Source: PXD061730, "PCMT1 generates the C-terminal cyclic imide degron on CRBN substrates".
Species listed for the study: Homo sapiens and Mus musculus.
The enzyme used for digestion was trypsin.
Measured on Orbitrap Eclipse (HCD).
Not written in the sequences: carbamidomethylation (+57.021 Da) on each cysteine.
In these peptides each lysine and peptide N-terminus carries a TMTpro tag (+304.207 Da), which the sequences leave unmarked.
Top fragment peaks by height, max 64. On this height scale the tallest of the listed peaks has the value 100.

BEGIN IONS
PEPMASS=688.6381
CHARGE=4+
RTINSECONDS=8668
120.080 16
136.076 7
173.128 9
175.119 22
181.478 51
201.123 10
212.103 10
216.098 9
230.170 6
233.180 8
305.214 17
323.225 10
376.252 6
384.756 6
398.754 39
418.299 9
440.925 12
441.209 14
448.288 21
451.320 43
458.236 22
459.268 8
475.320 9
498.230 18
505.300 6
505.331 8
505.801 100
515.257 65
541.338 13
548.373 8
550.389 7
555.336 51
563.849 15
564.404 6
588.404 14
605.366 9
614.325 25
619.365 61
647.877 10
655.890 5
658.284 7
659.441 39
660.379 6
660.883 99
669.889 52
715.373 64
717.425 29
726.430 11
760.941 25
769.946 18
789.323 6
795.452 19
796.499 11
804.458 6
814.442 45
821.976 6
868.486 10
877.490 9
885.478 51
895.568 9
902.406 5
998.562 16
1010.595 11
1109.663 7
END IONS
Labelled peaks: 175.119: y1 +R, 458.236: y4 +PGE, 515.257: y5 +G, 614.325: y6 +V, 715.373: y7 +T, 814.442: y8 +V, 885.478: y9 +A, 998.562: y10 +L, 376.252: b1 +A, 475.320: b2 +V, 588.404: b3 +L, 659.441: b4 +A, 796.499: b5 +H, 398.754: b5^2, 895.568: b6 +V, 448.288: b6^2, 1010.595: b7 +D, 505.801: b7^2, 1109.663: b8 +V, 555.336: b8^2, 619.365: b9^2 +Q, 669.889: b10^2 +T, 726.430: b11^2 +L, 769.946: b12^2 +S, 877.490: b14^2 +SQ, 441.209: y4-NH3, 498.230: y5-NH3, 660.883: b10-H2O^2, 717.425: b11-H2O^2, 760.941: b12-H2O^2, 804.458: b13-H2O^2, 868.486: b14-H2O^2, 173.128: internal LS-CO, 201.123: internal LS, 212.103: internal GPG, 216.098: internal SQ, 305.214: whole tag
Potential peptides:
1. AVLAHVDVQTLSSQLAVTVGPGER | near certain, 99%
Calculated mass: 2750.5251 Da; Intensity explained: 77%; Bonds covered: 20 of 23; Precursor neutral mass: 2750.523 Da